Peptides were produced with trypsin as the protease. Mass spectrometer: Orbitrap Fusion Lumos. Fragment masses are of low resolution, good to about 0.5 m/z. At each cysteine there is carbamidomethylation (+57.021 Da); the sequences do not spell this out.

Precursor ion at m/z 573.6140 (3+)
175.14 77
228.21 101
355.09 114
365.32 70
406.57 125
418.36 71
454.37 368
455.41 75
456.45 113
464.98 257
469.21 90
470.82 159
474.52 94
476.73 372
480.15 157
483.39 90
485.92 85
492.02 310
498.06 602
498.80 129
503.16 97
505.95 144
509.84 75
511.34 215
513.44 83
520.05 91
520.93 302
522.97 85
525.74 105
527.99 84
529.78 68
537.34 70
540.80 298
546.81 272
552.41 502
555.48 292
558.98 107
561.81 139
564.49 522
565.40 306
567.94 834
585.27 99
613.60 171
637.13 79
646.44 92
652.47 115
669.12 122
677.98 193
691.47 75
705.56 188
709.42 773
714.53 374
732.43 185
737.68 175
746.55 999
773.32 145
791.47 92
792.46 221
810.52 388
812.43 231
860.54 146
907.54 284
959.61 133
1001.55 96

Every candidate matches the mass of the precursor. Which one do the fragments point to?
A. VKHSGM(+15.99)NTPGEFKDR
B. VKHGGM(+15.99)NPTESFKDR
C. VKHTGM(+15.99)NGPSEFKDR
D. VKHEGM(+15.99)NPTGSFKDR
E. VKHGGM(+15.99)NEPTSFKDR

Option D. The b and y ions that match come to 10 for A, 11 for B, 12 for C, 20 for D and 12 for E.

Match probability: 99%
Ions assigned:
- 175.14: y1+
- 418.36: y3+
- 565.40: y4+
- 652.47: y5+
- 709.42: y6+
- 907.54: y8+
- 454.37: y8++
- 511.34: y9++
- 613.60: y11++
- 677.98: y12++
- 746.55: y13++
- 498.06: y13+++
- 228.21: b2+
- 365.32: b3+
- 812.43: b7+
- 505.95: b9++
- 691.47: y6-H2O+
- 792.46: y7-H2O+
- 810.52: y7+ or y14++
- 567.94: parent-H2O+++